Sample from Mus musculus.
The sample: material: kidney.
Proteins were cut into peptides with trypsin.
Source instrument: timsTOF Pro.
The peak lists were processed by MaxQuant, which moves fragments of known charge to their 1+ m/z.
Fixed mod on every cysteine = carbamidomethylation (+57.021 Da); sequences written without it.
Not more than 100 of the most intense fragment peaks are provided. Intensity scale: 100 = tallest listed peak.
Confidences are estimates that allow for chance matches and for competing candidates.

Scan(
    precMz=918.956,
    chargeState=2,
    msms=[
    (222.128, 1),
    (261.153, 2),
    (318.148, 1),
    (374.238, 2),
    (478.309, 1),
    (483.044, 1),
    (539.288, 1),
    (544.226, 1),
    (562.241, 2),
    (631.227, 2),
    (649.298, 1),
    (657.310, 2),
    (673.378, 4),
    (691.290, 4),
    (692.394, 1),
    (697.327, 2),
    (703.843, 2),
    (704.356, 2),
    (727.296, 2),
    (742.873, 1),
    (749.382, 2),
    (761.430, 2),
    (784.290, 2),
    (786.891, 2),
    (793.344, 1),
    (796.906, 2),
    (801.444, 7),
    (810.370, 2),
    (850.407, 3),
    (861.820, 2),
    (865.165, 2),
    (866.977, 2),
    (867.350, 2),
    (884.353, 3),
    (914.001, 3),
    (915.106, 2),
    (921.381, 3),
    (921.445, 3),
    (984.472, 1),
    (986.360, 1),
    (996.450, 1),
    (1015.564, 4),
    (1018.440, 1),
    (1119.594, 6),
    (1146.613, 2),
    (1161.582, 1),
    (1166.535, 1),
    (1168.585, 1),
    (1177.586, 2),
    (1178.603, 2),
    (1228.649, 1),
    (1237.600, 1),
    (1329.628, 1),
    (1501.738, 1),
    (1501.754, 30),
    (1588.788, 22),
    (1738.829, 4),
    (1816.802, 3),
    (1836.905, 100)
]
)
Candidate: TFSPEEMK(hib)QLDALNK, 90%
Chemical formula: C80H129N19O28S
Calculated mass: 1835.8975 Da
Bond coverage: 9 of 14
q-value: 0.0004
Source protein: Aldo-keto reductase family 1 member A1 (Akr1a1, Q9JII6)
Organism: Mus musculus
Measured neutral mass: 1835.897 Da
Stretches of unproven order: T1-F2, P4-E5, L10-A12, N14-K15
Assigned peaks: 261.153 [y2], 318.148 [b3-H2O], 374.238 [y3], 562.241 [b5], 673.378 [y6], 691.290 [b6], 742.873 [y12-NH3 2+], 801.444 [y7], 1015.564 [y8], 1018.440 [b8-H2O], 1146.613 [y9], 1501.754 [y12], 1588.788 [y13], 1836.905 [parent]